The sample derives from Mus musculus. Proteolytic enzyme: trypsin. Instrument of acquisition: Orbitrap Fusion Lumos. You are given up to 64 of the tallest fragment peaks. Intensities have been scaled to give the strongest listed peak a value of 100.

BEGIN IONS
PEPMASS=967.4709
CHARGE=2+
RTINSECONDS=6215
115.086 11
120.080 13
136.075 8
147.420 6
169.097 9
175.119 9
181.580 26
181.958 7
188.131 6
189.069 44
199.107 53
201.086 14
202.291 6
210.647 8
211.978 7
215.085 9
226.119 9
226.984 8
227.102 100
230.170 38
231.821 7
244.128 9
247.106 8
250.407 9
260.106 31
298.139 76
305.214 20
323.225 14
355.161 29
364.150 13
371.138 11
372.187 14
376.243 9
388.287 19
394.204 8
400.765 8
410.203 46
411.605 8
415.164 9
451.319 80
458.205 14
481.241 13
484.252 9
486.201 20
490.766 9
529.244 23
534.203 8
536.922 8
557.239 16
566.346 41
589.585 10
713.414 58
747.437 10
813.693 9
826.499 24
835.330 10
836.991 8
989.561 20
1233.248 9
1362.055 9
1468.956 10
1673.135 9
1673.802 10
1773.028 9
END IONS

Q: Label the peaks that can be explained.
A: 451.319 y1 +K[+304.2071]; 566.346 y2 +D; 713.414 y3 +F; 826.499 y4 +L; 989.561 y5 +Y; 189.069 b2 +MG; 260.106 b3 +A; 486.201 b5 +PE; 557.239 b6 +A; 458.205 a5; 529.244 a6; 226.119 int(GAP); 298.139 int(APE); 355.161 int(GAPE); 364.150 int(AEY); 120.080 Imm-F; 136.075 Imm-Y; 305.214 intact tag

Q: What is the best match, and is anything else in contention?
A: MGAPEAGMAEYLFDK[+304.2071] 99%

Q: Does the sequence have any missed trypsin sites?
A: No missed sites.

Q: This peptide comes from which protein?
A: Ferritin heavy chain (Fth1, P09528), residues 159 to 173.

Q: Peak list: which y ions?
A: y1, y2, y3, y4 and y5.

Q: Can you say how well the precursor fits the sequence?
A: The calculated value is m/z 967.4716, and the resulting error is -0.7 ppm.